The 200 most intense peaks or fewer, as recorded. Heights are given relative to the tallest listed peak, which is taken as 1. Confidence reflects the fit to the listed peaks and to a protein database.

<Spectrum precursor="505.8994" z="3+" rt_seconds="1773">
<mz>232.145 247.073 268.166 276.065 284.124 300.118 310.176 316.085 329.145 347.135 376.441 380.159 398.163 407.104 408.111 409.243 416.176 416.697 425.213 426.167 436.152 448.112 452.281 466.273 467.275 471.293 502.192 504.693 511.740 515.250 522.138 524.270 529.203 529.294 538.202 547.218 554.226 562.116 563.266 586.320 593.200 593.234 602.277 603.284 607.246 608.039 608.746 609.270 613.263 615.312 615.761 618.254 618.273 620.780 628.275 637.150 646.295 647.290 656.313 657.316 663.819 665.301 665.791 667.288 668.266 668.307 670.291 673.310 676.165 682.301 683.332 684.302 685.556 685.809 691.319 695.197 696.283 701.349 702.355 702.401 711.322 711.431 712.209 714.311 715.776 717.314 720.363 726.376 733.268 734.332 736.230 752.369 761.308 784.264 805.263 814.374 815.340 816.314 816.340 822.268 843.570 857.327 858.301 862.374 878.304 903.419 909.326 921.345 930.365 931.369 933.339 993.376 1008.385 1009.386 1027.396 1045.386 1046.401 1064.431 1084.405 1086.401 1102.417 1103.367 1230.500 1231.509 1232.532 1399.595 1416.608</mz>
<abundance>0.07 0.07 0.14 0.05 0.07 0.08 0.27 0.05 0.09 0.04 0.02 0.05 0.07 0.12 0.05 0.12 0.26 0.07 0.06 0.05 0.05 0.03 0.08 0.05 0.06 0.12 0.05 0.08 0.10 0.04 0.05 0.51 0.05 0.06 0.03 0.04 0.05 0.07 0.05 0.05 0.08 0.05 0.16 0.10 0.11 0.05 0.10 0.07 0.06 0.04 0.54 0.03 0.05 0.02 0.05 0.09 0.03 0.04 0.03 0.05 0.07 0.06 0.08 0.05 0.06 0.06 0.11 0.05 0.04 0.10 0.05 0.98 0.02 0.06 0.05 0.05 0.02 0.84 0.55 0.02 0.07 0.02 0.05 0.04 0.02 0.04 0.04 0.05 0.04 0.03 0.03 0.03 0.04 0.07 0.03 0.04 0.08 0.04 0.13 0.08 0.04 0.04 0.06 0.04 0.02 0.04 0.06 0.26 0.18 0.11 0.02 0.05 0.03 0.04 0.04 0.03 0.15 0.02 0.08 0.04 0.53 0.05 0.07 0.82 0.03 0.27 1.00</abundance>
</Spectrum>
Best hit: VSVKGDDMC(cam)DVYK 99%
PTMs: carbamidomethylation on C9
Elemental formula: C63H102N16O23S2
Calculated monoisotopic mass: 1514.6745 Da
Precursor mass error: +1.2 ppm
Intensity explained: 55%
Bonds covered: 11 of 12
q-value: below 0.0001
Precursor neutral mass: 1514.676 Da
Residues the ladder does not order: Y12-K13
Matched peaks: y(2) (310.176) | y(3) (409.243) | y(4) (524.270) | y(5) (684.302) | y(6) (815.340) | y(7) (930.365) | y(8) (1045.386) | y(9) (1102.417) | y(10) (1230.500) | y(10)^2 (615.761) | y(11)^2 (665.301) | y(12) (1416.608) | b(5) (471.293) | b(6) (586.320) | b(7) (701.349) | b(8)^2 (416.697) | b(10)^2 (554.226) | y(8)-18 (1027.396) | y(9)-18 (1084.405) | y(10)-17^2 (607.246) | y(12)-17 (1399.595) | b(3)-18 (268.166) | b(7)-18 (683.332) | b(8)-18 (814.374) | int(DM) (247.073) | int(C(cam)D) (276.065) | int(DMC(cam)) (407.104) | int(KGDD) (416.176) | int(DMC(cam)) iso1 (408.111) | b(7) iso1 (702.355) | y(7) iso1 (931.369)

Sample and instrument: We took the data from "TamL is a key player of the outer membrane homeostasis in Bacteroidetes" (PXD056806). Sample source (organism): Flavobacterium johnsoniae. Sample details: medium: CYE medium. Enzyme: trypsin. Data acquired on timsTOF Pro.